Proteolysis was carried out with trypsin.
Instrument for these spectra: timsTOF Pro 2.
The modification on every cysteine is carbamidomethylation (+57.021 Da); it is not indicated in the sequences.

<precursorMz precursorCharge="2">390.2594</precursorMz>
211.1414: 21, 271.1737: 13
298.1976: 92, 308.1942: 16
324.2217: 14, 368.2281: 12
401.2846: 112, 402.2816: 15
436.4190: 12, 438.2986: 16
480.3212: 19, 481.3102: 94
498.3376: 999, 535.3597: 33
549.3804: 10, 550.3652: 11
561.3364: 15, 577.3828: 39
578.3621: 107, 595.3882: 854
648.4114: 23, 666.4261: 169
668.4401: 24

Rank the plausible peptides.
IAPPLIR
Chance of being right: 99%

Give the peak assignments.
211.1414: internal-PL | 271.1737: y2-NH3+ | 298.1976: y5++ | 308.1942: internal-PPL | 401.2846: y3+ | 481.3102: y4-NH3+ | 498.3376: y4+ | 578.3621: y5-NH3+ | 595.3882: y5+ | 666.4261: y6+